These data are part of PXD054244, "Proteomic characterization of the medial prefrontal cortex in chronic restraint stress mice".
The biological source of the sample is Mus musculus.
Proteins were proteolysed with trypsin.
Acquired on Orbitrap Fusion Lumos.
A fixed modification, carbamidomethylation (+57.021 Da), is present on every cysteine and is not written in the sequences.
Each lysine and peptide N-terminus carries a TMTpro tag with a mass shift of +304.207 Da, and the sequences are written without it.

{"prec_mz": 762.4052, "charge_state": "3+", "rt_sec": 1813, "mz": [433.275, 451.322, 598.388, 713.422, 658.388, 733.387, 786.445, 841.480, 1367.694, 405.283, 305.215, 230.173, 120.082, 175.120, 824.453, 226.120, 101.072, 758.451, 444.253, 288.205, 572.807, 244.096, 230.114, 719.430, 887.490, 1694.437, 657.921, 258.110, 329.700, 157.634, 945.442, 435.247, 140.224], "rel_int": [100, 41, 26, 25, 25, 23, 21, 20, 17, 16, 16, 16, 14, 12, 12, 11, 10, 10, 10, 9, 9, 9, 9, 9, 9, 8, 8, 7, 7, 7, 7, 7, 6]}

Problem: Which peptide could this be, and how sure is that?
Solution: QPQQTQENSVQDFK
Confidence: 99%
Alternative assignments: -

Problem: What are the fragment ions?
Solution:
ion	m/z
Q immonium	101.072
F immonium	120.082
internal PQ	226.120
internal QT	230.114
internal EN	244.096
internal QE	258.110
intact tag	305.215
a1	405.283
b1	433.275
y1	451.322
y2	598.388
b3	658.388
y3	713.422
a4	758.451
b4	786.445
y4-NH3	824.453
y4	841.480
b5	887.490

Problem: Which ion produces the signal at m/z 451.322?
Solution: Ion: y1. m/z: 451.322. Corresponds to the last residue (K), charge 1+.

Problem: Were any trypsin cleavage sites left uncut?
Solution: No, none.

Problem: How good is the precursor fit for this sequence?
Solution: Using the theoretical m/z of 762.4054, one obtains an error of -0.3 ppm.